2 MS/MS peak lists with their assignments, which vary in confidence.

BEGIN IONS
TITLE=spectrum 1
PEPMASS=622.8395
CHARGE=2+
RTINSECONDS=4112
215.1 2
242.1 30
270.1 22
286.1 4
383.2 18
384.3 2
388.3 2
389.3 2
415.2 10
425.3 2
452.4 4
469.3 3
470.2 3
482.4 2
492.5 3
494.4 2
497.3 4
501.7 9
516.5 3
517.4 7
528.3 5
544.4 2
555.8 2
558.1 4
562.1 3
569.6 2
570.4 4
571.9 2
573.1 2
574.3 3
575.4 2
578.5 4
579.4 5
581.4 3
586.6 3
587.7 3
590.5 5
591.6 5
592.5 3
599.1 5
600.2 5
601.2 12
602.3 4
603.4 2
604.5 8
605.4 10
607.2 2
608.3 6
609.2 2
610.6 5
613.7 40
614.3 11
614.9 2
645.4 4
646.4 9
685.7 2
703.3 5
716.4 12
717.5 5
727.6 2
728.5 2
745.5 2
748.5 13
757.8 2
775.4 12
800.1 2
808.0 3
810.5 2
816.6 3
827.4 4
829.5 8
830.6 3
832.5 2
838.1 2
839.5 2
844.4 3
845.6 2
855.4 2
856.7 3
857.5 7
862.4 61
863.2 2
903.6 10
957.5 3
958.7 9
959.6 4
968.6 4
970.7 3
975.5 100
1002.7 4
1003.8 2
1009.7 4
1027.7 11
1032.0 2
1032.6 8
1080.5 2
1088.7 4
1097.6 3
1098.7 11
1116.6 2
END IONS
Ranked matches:
1) [Carbamidomethyl]-VLISEEEIQK (prob. 0.80)
Measured neutral mass: 1243.664 Da
Identified fragments:
242.1	a2
270.1	b2
383.2	b3
384.3	b3+i
388.3	y3
452.4	b4-H2O
517.4	y4
581.4	b5-H2O
613.7	p-H2O(2+)
646.4	y5
728.5	b6
775.4	y6
839.5	b7-H2O
844.4	y7-H2O
845.6	y7-H2O+i
857.5	b7
862.4	y7
863.2	y7+i
957.5	y8-H2O
970.7	b8
975.5	y8
1088.7	y9
1098.7	b9

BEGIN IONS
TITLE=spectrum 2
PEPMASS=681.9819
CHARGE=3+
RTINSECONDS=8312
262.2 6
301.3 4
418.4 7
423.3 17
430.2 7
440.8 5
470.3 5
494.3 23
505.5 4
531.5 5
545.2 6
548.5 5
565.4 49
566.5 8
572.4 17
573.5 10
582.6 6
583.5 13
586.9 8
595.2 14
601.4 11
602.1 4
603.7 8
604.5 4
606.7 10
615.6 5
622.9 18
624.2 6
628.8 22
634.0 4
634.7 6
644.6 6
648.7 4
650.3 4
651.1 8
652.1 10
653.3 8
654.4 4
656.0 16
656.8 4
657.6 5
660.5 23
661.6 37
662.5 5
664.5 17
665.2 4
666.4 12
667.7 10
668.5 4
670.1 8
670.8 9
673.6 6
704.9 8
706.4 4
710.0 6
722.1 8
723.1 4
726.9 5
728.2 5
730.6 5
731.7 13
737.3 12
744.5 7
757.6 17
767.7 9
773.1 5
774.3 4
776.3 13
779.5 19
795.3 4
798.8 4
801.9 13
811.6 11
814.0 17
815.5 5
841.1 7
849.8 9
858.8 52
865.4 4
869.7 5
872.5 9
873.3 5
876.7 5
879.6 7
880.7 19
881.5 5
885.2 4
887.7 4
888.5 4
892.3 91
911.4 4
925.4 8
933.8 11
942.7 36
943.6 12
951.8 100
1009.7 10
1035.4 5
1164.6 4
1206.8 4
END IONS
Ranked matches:
1) [Carbamyl]-VWNEDQGYETTLAAFEK (prob. 0.80)
Measured neutral mass: 2042.924 Da
Identified fragments:
301.3	a2
423.3	y3
440.8	y8(2+)
494.3	y4
505.5	y9(2+)
565.4	y5
566.5	y5+i
572.4	b4
586.9	y10(2+)
615.6	y11(2+)
660.5	y6-H2O
737.3	y13(2+)
776.3	b13(2+)
779.5	y7
811.6	b14(2+)
815.5	b6
858.8	y15(2+)
872.5	b7
873.3	b7+i
880.7	y8
881.5	y8+i
942.7	y16-H2O(2+)
951.8	y16(2+)
1009.7	y9
1035.4	b8
1164.6	b9

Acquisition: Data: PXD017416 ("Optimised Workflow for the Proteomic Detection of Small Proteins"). The sample was obtained from Bacillus subtilis subsp. subtilis str. 168. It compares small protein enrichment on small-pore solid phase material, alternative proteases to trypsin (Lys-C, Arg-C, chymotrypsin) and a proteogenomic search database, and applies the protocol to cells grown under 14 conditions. Experimental condition: strain: 168 trp+; material: cells; extract: Lys-C digest; method: LTQ Orbitrap Elite, CID. The proteins underwent trypsin digestion. The spectra were recorded with CID fragmentation. Fragments were measured at unit resolution, so match them within 0.5 m/z.